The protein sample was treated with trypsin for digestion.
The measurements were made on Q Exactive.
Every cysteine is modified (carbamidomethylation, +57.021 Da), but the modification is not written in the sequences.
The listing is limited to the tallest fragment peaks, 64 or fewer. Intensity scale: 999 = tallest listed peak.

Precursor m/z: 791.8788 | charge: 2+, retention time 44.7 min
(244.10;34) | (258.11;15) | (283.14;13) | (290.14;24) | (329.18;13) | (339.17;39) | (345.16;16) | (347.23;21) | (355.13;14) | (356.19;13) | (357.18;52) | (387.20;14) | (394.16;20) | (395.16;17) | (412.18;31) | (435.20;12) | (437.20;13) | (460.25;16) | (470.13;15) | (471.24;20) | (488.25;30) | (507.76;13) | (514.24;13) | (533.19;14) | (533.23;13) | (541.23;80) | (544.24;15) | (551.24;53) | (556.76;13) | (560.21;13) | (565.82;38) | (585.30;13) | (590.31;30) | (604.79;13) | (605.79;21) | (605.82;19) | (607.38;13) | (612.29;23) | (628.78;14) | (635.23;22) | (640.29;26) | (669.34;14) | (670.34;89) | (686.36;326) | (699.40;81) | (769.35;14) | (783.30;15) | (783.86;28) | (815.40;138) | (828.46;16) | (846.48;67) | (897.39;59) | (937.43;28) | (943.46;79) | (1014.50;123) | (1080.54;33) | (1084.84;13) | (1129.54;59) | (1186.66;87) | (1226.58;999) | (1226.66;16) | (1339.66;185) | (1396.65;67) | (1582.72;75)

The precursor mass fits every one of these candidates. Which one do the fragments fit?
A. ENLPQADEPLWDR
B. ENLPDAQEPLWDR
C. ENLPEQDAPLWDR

B; ENLPDAQEPLWDR. A count of matched b and y ions gives 10 for A, 13 for B and 9 for C.

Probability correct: 0.99
Assignments:
| m/z | ion |
|---|---|
| 258.11 | int QE |
| 290.14 | y2 |
| 329.18 | a3 |
| 339.17 | b3-H2O |
| 357.18 | b3 |
| 412.18 | int PDAQ |
| 437.20 | b4-NH3 |
| 507.76 | y8^2 |
| 541.23 | int PDAQE |
| 551.24 | b5-H2O |
| 604.79 | y10-H2O^2 |
| 640.29 | b6 |
| 669.34 | y5-NH3 |
| 670.34 | y11^2 |
| 686.36 | y5 |
| 815.40 | y6 |
| 897.39 | b8 |
| 943.46 | y7 |
| 1014.50 | y8 |
| 1129.54 | y9 |
| 1226.58 | y10 |
| 1339.66 | y11 |